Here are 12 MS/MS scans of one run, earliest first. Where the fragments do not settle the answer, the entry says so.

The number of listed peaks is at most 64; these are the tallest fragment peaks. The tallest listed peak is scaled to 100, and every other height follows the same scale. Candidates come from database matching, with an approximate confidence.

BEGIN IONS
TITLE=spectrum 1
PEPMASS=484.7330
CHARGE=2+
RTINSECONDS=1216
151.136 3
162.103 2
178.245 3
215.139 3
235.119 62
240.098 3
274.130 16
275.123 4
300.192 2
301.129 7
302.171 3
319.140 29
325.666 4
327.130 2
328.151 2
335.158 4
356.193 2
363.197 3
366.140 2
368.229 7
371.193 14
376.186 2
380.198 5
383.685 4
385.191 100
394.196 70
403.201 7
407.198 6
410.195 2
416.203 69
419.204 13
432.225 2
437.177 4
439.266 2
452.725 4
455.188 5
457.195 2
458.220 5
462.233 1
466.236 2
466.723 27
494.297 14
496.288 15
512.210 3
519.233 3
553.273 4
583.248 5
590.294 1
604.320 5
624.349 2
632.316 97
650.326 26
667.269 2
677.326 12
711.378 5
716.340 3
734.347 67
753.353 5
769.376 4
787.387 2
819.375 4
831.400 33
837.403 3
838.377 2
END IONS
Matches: {"HPGSSALHY": "99%"}
Formula: C43H61N13O13
Annotation:
b_2 235.12
b_3-H2O 274.13
y_2-H2O 301.13
y_2 319.14
b_7++ 325.67
b_8-H2O++ 385.19
b_8++ 394.20
y_8-H2O++ 407.20
y_8++ 416.20
y_3 432.23
b_6-H2O 519.23
y_5 590.29
b_7-H2O 632.32
b_7 650.33
y_6 677.33
y_7-H2O 716.34
y_7 734.35
b_8-H2O 769.38
b_8 787.39
y_8 831.40

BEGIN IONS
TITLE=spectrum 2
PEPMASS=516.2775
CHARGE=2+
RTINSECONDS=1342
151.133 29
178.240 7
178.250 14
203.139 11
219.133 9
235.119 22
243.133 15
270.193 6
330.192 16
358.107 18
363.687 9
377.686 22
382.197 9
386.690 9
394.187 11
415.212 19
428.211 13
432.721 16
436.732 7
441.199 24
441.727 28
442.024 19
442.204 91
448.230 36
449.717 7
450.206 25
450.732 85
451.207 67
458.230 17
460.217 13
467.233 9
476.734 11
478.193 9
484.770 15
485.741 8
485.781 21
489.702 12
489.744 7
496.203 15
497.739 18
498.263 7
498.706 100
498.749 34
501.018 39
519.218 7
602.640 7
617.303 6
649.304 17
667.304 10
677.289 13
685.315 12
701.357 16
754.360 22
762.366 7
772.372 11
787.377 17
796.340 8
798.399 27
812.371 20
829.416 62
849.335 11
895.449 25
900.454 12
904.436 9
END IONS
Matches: {"IREGSSAQAL": "90%"}
Formula: C42H74N14O16
Annotation:
y_2 203.14
b_2 270.19
b_8++ 415.21
b_9-H2O++ 441.73
b_9++ 450.73
b_7 701.36
y_8 762.37
b_8 829.42
b_9 900.45

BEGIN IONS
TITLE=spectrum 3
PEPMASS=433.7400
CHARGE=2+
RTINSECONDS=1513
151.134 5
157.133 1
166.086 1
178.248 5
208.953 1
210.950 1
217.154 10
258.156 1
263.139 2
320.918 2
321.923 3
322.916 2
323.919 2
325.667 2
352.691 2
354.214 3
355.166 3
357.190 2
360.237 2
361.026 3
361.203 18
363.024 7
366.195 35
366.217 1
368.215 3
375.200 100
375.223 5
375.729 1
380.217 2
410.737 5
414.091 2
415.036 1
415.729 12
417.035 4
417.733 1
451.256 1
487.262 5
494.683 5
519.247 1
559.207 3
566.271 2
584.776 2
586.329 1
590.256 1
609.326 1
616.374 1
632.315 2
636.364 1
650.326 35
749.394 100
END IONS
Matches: {"TRGTAYVV": "99%"}
Formula: C38H63N11O12
Annotation:
y_2 217.15
b_2 258.16
YV internal 263.14
b_6++ 325.67
b_7-H2O++ 366.20
b_7++ 375.20
y_3 380.22
y_4 451.26
b_5 487.26
y_6 609.33
b_6-H2O 632.32
b_6 650.33
b_7 749.39

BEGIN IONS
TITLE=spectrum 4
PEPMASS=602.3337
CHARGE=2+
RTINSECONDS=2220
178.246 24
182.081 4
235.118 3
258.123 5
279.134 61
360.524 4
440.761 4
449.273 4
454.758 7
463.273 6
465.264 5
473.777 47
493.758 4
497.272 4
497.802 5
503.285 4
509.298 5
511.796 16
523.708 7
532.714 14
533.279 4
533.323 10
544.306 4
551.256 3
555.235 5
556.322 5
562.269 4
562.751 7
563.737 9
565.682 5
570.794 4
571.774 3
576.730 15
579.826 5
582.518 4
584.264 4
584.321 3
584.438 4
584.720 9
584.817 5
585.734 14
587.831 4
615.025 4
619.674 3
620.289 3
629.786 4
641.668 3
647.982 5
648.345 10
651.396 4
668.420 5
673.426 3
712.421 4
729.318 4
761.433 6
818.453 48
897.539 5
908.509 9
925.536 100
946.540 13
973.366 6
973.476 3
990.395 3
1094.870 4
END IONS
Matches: {"WAKGIRNVPY": "99%"}
Formula: C57H86N16O13
Annotation:
y_1 182.08
b_2 258.12
y_2 279.13
b_8-NH3++ 454.76
b_8++ 463.27
y_8-NH3++ 465.26
y_8++ 473.78
b_9-NH3++ 503.29
y_9++ 509.30
b_9++ 511.80
b_5 556.32
y_5 648.35
b_6 712.42
y_6 761.43
y_7 818.45
a_8 897.54
b_8-NH3 908.51
b_8 925.54
y_8 946.54

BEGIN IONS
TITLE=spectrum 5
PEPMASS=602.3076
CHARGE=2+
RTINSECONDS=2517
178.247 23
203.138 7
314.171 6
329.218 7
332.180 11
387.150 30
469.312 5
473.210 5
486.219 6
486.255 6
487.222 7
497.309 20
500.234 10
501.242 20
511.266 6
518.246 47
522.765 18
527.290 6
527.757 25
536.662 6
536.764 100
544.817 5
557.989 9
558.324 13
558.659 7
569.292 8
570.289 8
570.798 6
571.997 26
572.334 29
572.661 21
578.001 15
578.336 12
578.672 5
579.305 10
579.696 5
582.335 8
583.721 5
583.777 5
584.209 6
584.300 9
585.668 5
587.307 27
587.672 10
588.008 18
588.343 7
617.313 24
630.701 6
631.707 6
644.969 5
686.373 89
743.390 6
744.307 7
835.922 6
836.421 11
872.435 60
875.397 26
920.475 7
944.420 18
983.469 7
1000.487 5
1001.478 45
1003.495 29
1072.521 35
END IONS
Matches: {"SLKEEVGEEAI": "99%"}
Formula: C51H86N12O21
Annotation:
y_2 203.14
y_3-H2O 314.17
b_3 329.22
y_3 332.18
GEEA internal 387.15
KEEV internal 486.26
y_5-H2O 500.23
b_9++ 501.24
y_5 518.25
b_10-H2O++ 527.76
b_10++ 536.76
b_5-H2O 569.29
b_5 587.31
y_6 617.31
b_6 686.37
b_7 743.39
b_8 872.44
y_8 875.40
b_9-H2O 983.47
b_9 1001.48
y_9 1003.50
b_10 1072.52

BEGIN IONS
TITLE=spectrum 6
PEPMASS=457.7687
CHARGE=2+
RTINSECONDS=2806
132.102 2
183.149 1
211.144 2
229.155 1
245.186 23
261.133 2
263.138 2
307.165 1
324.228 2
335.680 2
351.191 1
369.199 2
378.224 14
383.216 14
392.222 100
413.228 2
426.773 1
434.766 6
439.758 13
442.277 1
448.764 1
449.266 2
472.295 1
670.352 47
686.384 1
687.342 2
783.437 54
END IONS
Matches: {"SRDTPILL": "80%", "other": "20%"}
Annotation:
y_1 132.10
PI-CO internal 183.15
PI internal 211.14
y_2 245.19
PIL internal 324.23
b_6++ 335.68
b_7-H2O++ 383.22
b_7++ 392.22
p-H2O++ 448.76
b_6 670.35
b_7 783.44

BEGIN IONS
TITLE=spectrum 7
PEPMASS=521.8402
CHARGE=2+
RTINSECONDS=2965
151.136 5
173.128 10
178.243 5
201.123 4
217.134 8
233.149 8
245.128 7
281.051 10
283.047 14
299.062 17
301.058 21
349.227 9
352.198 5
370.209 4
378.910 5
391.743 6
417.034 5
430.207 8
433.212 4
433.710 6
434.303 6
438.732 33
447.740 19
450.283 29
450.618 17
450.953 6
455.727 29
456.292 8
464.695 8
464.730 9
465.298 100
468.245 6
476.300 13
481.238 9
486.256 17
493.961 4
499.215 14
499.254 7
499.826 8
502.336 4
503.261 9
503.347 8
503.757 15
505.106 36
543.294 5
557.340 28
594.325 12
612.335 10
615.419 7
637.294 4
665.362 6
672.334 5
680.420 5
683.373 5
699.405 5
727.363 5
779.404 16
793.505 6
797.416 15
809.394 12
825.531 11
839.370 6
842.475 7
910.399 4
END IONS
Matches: {"SLARIRLTL": "90%"}
Formula: C46H87N15O12
Annotation:
a_2 173.13
b_2 201.12
y_2 233.15
b_6++ 349.23
b_8++ 456.29
y_4 502.34
y_5 615.42
b_6-NH3 680.42
b_7-NH3 793.51
y_7-NH3 825.53
Probably mixed in: FPNAIEHTL (2+), giving b_2 245.13, y_3 370.21, b_4 430.21, y_4 499.25, b_5 543.29, y_5 612.34, b_6 672.33, y_6 683.37, y_7 797.42, b_7 809.39

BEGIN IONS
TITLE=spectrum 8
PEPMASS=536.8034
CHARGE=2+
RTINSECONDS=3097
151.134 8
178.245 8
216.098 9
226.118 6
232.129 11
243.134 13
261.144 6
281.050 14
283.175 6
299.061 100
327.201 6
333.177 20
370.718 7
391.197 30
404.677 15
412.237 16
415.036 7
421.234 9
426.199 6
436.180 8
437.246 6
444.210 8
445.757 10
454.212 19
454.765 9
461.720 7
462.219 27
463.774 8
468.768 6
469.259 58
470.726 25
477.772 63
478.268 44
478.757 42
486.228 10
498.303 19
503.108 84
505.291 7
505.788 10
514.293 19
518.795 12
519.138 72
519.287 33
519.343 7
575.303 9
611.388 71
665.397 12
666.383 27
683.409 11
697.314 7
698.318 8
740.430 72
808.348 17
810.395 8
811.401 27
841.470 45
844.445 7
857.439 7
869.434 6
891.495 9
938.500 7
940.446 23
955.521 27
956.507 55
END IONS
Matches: {"RLDIIETNV": "90%", "LKAANLETNV": "5%"}
The fragments do not clearly separate these candidates.
Formula: C46H81N13O16
Annotation (first sequence):
y_2 232.13
y_3 333.18
b_6++ 370.72
b_7-H2O++ 412.24
y_4-H2O 444.21
y_4 462.22
b_8-H2O++ 469.26
b_8++ 478.27
b_4 498.30
y_5 575.30
b_5 611.39
b_6 740.43
b_7 841.47
b_8-NH3 938.50
b_8 955.52

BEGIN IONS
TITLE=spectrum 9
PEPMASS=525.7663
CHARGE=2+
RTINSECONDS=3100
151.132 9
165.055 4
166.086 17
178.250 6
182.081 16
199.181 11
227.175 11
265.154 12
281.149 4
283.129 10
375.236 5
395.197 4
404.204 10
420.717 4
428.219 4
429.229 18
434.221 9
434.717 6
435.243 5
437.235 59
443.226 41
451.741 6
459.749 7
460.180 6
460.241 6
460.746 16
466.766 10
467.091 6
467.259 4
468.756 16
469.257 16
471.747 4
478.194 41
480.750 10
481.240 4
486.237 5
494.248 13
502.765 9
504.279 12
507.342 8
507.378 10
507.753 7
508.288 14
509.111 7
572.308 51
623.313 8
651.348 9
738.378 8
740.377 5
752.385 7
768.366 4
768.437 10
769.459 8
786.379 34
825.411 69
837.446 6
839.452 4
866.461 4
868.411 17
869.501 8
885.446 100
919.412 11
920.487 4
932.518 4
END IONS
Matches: {"PLSHSTYVF": "85%", "other": "15%"}
Formula: C50H71N11O14
Annotation:
y_1 166.09
y_2 265.15
y_3 428.22
b_8-H2O++ 434.22
b_8++ 443.23
b_6 623.31
b_7-H2O 768.37
b_7 786.38
b_8 885.45
Probably mixed in: ILSSFESRL (2+), giving b_2 227.18, y_3 375.24, y_4 504.28, y_5 651.35, y_6 738.38, y_7 825.41, b_8 920.49

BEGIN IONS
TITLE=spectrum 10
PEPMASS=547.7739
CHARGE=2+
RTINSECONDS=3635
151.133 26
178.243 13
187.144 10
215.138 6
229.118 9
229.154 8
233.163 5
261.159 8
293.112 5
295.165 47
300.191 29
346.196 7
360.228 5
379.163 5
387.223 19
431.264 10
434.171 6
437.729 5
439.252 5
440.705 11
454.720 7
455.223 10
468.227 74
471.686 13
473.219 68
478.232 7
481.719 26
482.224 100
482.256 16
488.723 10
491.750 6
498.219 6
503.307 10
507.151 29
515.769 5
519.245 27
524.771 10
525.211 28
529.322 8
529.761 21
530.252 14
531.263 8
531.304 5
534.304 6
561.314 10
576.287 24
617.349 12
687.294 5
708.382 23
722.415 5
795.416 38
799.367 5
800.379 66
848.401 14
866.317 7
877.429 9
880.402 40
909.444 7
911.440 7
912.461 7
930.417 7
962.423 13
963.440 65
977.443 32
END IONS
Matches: {"TLM(ox)GHMLYL": "50%", "TLMGHM(ox)LYL": "40%"}
Same sequence; the site is what is uncertain.
Annotation (first sequence):
a_2 187.14
b_2 215.14
y_2 295.17
y_7++ 440.71
b_8-H2O++ 473.22
b_8++ 482.22
p-CH4SO++ 515.77
b_6 687.29
b_7 800.38
y_7 880.40
b_8 963.44

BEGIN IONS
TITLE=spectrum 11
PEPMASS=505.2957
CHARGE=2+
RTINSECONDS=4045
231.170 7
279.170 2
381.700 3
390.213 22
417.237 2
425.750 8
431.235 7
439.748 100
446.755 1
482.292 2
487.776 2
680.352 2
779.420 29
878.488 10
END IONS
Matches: {"AHFPINVVI": "90%"}
Formula: C49H76N12O11
Annotation:
y_2 231.17
b_7-NH3++ 381.70
b_7++ 390.21
b_8-NH3++ 431.24
b_8++ 439.75
b_6 680.35
b_7 779.42
b_8 878.49

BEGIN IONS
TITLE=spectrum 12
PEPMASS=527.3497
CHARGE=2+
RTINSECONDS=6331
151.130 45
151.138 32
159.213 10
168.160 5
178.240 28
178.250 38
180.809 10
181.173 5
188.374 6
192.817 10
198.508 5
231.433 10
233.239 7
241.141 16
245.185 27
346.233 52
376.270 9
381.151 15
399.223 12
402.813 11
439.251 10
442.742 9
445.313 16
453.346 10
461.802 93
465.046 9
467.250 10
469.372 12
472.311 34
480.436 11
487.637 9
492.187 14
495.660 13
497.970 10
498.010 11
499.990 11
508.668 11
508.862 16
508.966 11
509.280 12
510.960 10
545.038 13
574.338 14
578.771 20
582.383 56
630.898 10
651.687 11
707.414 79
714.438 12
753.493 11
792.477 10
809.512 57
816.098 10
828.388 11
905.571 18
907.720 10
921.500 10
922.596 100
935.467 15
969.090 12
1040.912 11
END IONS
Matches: {"LLILENILL": "98%"}
Formula: C51H92N10O13
Annotation:
y_2 245.19
b_4 453.35
y_4 472.31
b_5 582.38
y_6 714.44
b_7 809.51
b_8-NH3 905.57
b_8 922.60

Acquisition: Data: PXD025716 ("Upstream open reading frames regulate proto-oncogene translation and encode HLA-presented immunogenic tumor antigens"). Taxon: Homo sapiens. Experimental condition: material: CD34-enriched hematopoietic progenitor cells from mobilized blood; clinical group: benign (no hematological malignancy); extract: HLA class I peptides (W6/32 immunoaffinity); method: nano-LC-MS/MS, Orbitrap Fusion Lumos, CID, positive. Take into account that no protease digestion was applied to these peptides. Fragmentation | CID.